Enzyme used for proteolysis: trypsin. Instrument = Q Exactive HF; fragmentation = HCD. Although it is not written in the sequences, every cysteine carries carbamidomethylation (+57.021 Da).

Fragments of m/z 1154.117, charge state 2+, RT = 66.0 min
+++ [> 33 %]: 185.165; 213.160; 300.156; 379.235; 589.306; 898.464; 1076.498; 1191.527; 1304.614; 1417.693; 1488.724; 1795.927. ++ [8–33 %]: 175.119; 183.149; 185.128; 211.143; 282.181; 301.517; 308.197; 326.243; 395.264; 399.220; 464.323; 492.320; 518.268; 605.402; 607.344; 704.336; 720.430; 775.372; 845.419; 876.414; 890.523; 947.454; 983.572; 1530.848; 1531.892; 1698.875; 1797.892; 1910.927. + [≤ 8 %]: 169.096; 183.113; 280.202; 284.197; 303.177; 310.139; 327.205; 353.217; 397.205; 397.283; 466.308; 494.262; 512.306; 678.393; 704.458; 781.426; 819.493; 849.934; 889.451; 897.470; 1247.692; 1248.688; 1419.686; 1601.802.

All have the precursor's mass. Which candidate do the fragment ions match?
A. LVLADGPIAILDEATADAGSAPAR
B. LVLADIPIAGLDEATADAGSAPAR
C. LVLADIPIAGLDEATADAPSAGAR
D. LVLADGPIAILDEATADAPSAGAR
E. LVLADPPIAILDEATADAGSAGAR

Answer: E

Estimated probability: 0.99
Fragment annotation:
- y19 2+, 898.464
- y19, 1795.927
- b2, 213.160
- y7, 589.306
- a2, 185.165
- y14, 1304.614
- y16, 1488.724
- int(LAD), 300.156
- int(PPIA), 379.235
- y15, 1417.693
- y13, 1191.527
- y12, 1076.498
- int(PPI), 308.197
- int(PPIAI), 492.320
- y18, 1698.875
- b3, 326.243
- y10, 876.414
- y11, 947.454
- y9, 775.372
- y8, 704.336
- y6, 518.268
- int(PPIAIL), 605.402
- int(LA), 185.128
- int(PIA), 282.181
- y1, 175.119
- b9, 890.523
- int(PI-CO), 183.149
- int(PI), 211.143
- int(PIAI), 395.264
- y20, 1910.927
- b5, 512.306
- int(VLA), 284.197
- b8, 819.493
- y18 2+, 849.934
- y17, 1601.802
- b4, 397.283
- y3, 303.177
- y19-H2O 2+, 889.451
- int(LADP), 397.205
- int(DPP), 310.139